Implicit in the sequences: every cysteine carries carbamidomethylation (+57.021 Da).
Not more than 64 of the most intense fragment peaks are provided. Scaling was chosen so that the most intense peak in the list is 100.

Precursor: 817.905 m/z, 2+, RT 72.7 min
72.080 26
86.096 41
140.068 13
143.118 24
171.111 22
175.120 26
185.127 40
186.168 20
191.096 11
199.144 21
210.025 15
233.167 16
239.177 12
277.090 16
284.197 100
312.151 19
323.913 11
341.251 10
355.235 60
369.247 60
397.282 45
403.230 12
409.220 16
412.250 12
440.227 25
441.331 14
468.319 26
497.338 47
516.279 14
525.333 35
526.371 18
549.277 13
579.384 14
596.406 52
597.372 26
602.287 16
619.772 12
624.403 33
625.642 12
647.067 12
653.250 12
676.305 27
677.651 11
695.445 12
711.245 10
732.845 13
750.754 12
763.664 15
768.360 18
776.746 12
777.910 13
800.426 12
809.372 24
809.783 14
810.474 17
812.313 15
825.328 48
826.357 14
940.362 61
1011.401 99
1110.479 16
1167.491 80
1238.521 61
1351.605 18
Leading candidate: VALLAGVADGDDEFSR [0.99]
Mods: none | Elemental formula: C70H111N19O26 | Calculated monoisotopic mass: 1633.7948 Da | Cleavages seen: 11 of 15 | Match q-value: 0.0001 | Protein's organism: Haloferax mediterranei | Order not shown by the fragments: G10-E13, F14-S15
Ions assigned: 72.080 immonium V, 86.096 immonium L/I, 143.118 a2, 171.111 b2, 175.120 y1, 185.127 int(AL), 284.197 b3, 355.235 int(LLAG), 369.247 int(ALLA), 397.282 b4, 409.220 y3, 468.319 b5, 525.333 b6, 619.772 y12++, 624.403 b7, 676.305 y13++, 695.445 b8, 732.845 y14++, 768.360 y15++, 810.474 b9, 825.328 y7, 940.362 y8, 1011.401 y9, 1110.479 y10, 1167.491 y11, 1238.521 y12, 1351.605 y13

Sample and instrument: The sample derives from Haloferax mediterranei ATCC 33500. Conditions of this sample: strain: R-4 (ATCC 33500); material: membrane fraction (detergent micelles); genotype: wild type; treatment: anaerobic with 50 mM nitrate (denitrifying); time: 6 days anaerobic incubation; medium: 20% salt water with 0.5% yeast extract; extract: Triton X-100 solubilised membrane proteins; method: reversed-phase peptide LC, positive ESI QTOF, Auto MS/MS. Proteins were proteolysed with trypsin. Dissociation method: CID.